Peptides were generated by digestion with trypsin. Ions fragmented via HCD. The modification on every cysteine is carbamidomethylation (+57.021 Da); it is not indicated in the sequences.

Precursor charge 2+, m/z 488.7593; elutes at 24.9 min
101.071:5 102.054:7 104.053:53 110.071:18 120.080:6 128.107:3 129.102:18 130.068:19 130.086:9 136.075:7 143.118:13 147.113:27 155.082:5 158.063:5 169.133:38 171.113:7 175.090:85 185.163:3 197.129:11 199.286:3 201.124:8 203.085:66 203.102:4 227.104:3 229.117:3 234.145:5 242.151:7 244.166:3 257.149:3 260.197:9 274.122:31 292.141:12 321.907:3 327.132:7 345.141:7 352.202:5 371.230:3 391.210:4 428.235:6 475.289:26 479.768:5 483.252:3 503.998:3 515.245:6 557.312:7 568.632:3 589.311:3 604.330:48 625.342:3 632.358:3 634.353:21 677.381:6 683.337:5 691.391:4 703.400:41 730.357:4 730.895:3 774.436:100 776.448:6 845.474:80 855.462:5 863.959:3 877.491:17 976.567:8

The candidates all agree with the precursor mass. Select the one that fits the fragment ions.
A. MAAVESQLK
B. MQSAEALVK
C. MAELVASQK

MAAVESQLK, listed as A. b and y ions matched to peaks: 10 for A, 2 for B and 4 for C.

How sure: 99%
Explained peaks: 101.071: Imm-Q, 102.054: Imm-E, 104.053: Imm-M, 129.102: y1-18, 130.086: y1-17, 143.118: AV-28 internal, 147.113: y1, 171.113: AV internal, 175.090: a2, 201.124: VE-28 internal, 203.085: b2, 229.117: VE internal, 242.151: QL internal, 260.197: y2, 274.122: b3, 327.132: ESQ-18 internal, 345.141: ESQ internal, 352.202: y6^2+, 371.230: y3-17, 475.289: y4, 604.330: y5, 703.400: y6, 774.436: y7, 845.474: y8